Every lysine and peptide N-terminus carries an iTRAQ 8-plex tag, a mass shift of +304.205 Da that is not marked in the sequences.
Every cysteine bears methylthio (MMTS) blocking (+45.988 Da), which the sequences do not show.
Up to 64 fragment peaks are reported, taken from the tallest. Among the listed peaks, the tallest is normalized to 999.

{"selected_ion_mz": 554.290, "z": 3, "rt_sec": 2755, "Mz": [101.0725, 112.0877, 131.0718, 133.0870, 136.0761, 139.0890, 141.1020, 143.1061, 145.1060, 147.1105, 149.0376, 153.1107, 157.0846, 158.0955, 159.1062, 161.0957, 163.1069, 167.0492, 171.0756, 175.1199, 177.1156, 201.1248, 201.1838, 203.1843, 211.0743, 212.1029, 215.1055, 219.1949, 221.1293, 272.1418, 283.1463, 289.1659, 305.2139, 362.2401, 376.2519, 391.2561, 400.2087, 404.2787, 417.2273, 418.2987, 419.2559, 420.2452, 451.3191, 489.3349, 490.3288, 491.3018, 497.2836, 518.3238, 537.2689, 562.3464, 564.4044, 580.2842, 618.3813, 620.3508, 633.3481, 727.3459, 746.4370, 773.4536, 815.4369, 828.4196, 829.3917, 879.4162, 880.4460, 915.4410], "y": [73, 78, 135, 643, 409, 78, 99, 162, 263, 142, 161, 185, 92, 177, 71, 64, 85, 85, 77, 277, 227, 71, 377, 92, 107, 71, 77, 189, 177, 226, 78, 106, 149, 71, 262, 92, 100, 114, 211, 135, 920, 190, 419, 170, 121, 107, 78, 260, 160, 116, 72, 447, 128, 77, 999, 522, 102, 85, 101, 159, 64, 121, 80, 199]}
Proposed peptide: NVDLSTFYQNR [high]
PTMs: only the fixed ones
Backbone bonds with an ion: 9 of 10
Species: Homo sapiens
Neutral mass: 1659.848 Da
Fragment matches: Q immonium = 101.0725, R-17 immonium = 112.0877, Y immonium = 136.0761, y1-17 = 158.0955, y1 = 175.1199, int(LS) = 201.1248, y2 = 289.1659, tag ion = 305.2139, a1 = 391.2561, y3 = 417.2273, b1 = 419.2559, a2 = 490.3288, b2 = 518.3238, y4 = 580.2842, b3 = 633.3481, y5 = 727.3459, b4 = 746.4370, y7 = 915.4410

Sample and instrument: Material from Homo sapiens was analysed. The sample: strain: Calu-3; material: cells. The enzyme used for digestion was trypsin. These spectra were measured on TripleTOF 5600.